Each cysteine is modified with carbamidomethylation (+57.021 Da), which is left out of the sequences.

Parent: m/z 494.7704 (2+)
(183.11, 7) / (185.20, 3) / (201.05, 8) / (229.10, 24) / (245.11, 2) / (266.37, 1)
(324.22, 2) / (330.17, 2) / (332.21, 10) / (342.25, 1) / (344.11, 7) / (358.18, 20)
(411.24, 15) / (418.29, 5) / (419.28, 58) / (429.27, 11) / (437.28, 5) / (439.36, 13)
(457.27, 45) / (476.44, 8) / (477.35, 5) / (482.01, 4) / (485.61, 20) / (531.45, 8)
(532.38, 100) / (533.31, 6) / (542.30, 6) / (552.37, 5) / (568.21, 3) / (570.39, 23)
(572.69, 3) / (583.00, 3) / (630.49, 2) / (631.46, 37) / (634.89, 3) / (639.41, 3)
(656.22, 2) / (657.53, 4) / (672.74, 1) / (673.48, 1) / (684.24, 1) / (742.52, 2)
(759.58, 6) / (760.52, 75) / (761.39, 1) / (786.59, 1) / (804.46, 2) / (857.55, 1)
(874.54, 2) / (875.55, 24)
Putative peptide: IDEVLSFR[Label:13C(6)15N(4)]
Confidence: very high
Mods: a heavy SILAC label on R8; Calculated mass: 987.5265 Da; Cleavages seen: 7 of 7; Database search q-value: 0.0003; Protein's organism: Staphylococcus aureus; Precursor neutral mass: 987.526 Da; Stretches of unproven order: none
Matched peaks:
y1	185.20
a2	201.05
b2	229.10
y2	332.21
b3	358.18
y3	419.28
a4 or y7-H2O^2	429.27
b4-H2O	439.36
b4	457.27
parent-H2O^2	485.61
y4	532.38
y4 iso1	533.31
a5	542.30
b5-H2O	552.37
b5	570.39
y5	631.46
b6-H2O	639.41
b6	657.53
y6	760.52
y6 iso1	761.39
b7	804.46
y7	875.55

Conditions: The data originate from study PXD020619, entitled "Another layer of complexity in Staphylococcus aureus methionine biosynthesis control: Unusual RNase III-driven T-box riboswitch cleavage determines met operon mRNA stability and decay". The sample analysed here came from Staphylococcus aureus subsp. aureus str. Newman. Digestion: trypsin. Fragment tolerance: 0.5 m/z.